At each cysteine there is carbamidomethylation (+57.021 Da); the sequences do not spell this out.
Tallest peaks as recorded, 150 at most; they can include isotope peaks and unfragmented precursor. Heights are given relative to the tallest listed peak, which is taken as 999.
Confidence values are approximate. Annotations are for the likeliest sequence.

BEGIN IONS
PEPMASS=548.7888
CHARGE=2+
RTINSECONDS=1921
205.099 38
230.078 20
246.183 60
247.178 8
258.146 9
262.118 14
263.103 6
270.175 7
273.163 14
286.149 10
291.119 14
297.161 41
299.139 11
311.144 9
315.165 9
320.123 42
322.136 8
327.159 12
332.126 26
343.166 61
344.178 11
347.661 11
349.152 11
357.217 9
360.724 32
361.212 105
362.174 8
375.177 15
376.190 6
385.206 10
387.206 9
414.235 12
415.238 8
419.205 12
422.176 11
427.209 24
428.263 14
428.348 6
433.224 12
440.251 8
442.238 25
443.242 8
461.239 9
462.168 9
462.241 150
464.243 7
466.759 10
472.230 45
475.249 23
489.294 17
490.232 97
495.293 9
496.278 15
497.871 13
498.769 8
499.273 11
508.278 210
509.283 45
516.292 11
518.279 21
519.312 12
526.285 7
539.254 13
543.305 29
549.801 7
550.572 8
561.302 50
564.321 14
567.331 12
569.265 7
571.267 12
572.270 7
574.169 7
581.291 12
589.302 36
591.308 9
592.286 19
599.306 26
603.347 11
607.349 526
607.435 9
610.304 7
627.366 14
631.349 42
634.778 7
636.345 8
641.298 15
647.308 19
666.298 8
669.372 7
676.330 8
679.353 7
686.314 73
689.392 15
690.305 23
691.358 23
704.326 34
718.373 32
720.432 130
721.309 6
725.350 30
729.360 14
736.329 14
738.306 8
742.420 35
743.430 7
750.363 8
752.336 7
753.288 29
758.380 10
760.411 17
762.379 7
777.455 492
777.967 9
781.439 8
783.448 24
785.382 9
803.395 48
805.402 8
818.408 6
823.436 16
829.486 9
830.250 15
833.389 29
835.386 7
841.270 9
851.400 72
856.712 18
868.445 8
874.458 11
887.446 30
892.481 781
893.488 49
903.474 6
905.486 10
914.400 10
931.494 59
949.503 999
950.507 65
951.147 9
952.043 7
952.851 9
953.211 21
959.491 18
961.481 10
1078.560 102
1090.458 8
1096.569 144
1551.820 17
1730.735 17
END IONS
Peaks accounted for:
246.183,y2 +VK
361.212,y3 +D
508.278,y4 +F
607.349,y5 +V
720.432,y6 +L
360.724,y6²⁺
777.455,y7 +G
892.481,y8 +D
949.503,y9 +G
205.099,b2 +FG
320.123,b3 +D
490.232,b5 +GL
589.302,b6 +V
851.400,b8 +FD
931.494,y9-H2O
833.389,b8-H2O
462.241,a5
1096.569,precursor
230.078,int GDG
263.103,int FD
343.166,int GDGL
362.174,int VFD
461.239,int VFDV
509.283,y4 iso1
893.488,y8 iso1
950.507,y9 iso1
Leading candidate: FGDGLVFDVK
Estimated probability: 99%
Chemical formula: C52H77N11O15
Calculated monoisotopic mass: 1095.5601 Da
Backbone bonds with an ion: 8 of 9
Order taken from the database: V9-K10

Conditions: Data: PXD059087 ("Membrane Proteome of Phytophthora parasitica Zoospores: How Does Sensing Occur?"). Biological source: Phytophthora nicotianae. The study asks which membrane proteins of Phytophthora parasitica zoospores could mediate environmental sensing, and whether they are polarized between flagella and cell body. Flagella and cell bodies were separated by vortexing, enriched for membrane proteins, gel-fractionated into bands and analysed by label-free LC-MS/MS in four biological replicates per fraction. The proteins had been digested by trypsin. Recorded on timsTOF Pro.